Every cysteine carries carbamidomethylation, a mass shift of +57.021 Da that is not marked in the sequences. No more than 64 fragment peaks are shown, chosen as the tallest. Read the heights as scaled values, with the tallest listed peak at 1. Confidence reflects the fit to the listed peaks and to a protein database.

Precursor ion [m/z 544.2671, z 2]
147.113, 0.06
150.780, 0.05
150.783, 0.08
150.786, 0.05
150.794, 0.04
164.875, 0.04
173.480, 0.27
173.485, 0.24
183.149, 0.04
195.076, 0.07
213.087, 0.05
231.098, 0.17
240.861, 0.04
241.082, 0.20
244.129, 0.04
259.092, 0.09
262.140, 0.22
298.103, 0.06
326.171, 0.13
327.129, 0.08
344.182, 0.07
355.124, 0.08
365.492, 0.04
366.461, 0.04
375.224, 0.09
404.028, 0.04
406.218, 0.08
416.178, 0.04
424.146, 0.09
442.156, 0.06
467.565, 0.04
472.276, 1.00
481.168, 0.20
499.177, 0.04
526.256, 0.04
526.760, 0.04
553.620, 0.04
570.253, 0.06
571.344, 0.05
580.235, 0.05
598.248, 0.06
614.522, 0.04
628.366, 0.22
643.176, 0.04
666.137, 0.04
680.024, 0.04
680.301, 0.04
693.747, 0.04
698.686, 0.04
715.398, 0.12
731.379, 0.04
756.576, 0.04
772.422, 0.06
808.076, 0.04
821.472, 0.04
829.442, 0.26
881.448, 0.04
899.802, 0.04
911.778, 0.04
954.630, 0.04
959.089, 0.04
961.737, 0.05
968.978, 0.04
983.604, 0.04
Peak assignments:
147.11  y1
262.14  y2
375.22  y3
472.28  y4
571.34  y5
628.37  y6
715.40  y7
772.42  y8
829.44  y9
259.09  b2
244.13  y2-H2O
406.22  y9-H2O++
241.08  b2-H2O
298.10  b3-H2O
355.12  b4-H2O
442.16  b5-H2O
499.18  b6-H2O
598.25  b7-H2O
231.10  a2
326.17  internal-PLD
Top hit: EEGGSGVPLDK - 0.99
Elemental formula: C45H74N12O19
Precursor mass error: +0.3 ppm
Intensity explained: 55%
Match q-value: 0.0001
From protein: Uncharacterized protein (CHLRE_04g218100v5, A8ISN1)
Position in protein: 179-189
Neutral mass: 1086.520 Da
Residues the ladder does not order: none

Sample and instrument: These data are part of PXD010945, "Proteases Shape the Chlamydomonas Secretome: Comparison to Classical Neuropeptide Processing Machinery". The origin of the sample is Chlamydomonas reinhardtii. The sample: material: soluble secretome of mating gametes; extract: SDS-PAGE gel slice, tryptic digest. enzyme=trypsin. Acquisition: HCD on Orbitrap Fusion.